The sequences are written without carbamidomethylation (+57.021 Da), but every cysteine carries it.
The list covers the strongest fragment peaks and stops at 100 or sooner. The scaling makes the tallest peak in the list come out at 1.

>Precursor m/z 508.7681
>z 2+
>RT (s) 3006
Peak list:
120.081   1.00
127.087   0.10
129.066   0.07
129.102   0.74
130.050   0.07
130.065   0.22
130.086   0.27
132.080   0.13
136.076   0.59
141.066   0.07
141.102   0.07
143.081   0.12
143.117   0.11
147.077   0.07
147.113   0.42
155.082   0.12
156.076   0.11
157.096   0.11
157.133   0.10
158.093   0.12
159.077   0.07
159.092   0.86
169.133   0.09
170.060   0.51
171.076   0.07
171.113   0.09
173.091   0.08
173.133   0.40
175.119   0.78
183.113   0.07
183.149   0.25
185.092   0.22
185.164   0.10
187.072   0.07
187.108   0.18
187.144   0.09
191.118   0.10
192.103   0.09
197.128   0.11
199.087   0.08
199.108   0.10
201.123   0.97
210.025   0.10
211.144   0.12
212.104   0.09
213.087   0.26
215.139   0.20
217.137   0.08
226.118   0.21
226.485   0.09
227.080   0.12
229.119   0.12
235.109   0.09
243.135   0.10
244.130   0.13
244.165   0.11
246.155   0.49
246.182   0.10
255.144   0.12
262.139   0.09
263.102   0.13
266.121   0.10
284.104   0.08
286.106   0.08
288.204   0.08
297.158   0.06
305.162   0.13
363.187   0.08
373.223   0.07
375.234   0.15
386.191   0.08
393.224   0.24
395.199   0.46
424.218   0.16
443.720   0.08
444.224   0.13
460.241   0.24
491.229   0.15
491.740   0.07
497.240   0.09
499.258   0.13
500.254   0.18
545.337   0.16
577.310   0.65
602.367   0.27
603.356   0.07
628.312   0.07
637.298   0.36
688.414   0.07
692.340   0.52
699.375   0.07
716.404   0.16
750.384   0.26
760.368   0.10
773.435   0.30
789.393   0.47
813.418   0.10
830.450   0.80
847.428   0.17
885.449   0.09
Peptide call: WGGNGGLSIR, probability 0.99
Modifications: none
Chemical formula: C44H69N15O13
Calculated monoisotopic mass: 1015.5199 Da
Cleavages seen: 8 of 9
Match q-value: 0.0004
Order not fixed by the main ion series: G6-L7
Peak annotations: 175.12 = y1 | 288.20 = y2 | 375.23 = y3 | 545.34 = y5 | 602.37 = y6 | 716.40 = y7 | 773.44 = y8 | 830.45 = y9 | 158.09 = y1-NH3 | 699.38 = y7-NH3 | 813.42 = y9-NH3 | 500.25 = prec-NH3^2+ | 159.09 = immonium W

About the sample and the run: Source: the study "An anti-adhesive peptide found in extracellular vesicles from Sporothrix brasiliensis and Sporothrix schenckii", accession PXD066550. The biological material was derived from Sporothrix sp. For digestion, trypsin was used. Data were collected with HCD fragmentation on Orbitrap Exploris 480.